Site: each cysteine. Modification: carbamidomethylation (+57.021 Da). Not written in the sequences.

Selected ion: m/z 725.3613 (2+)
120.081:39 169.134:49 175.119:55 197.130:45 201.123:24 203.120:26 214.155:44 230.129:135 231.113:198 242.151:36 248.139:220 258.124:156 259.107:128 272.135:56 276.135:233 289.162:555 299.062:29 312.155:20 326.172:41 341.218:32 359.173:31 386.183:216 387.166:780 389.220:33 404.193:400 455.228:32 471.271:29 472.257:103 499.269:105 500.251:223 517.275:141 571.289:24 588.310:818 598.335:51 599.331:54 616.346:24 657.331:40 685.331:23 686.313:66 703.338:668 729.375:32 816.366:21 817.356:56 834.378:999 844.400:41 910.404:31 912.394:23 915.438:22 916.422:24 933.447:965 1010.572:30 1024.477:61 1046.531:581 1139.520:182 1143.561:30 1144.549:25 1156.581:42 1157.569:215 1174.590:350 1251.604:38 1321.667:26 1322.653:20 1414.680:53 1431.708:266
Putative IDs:
- QFQIVMN(+0.98)ALDNR (confidence 50%)
- anything else (confidence 50%)
Neutral mass: 1448.708 Da
Interpreted peaks: 120.081: imm. F, 175.119: y1, 214.155: int QI-CO, 242.151: int QI, 248.139: a2, 258.124: b2-H2O, 259.107: b2-NH3, 272.135: y2-NH3, 276.135: b2, 289.162: y2, 341.218: int QIV, 386.183: b3-H2O, 387.166: b3-NH3, 389.220: int FQI, 404.193: b3, 472.257: int QIVM, 499.269: b4-H2O, 500.251: b4-NH3, 517.275: b4, 571.289: y5-NH3, 588.310: y5, 598.335: b5-H2O, 616.346: b5, 685.331: y6-H2O, 686.313: y6-NH3, 703.338: y6, 729.375: b6-H2O, 816.366: y7-H2O, 817.356: y7-NH3, 834.378: y7, 844.400: b7-H2O, 915.438: b8-H2O, 916.422: b8-NH3, 933.447: b8, 1046.531: b9, 1143.561: b10-H2O, 1156.581: y10-H2O, 1157.569: y10-NH3, 1174.590: y10, 1321.667: y11

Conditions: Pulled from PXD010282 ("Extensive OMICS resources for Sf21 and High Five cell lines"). Organisms in this study: Spodoptera frugiperda and Trichoplusia ni. The sample: strain: High Five; material: cells; extract: tryptic peptides, high pH reversed-phase prefractionated; method: MaxQuant Andromeda peak list, HCD FTMS. Protease: trypsin. Note that fragments of known charge are reported as if singly charged.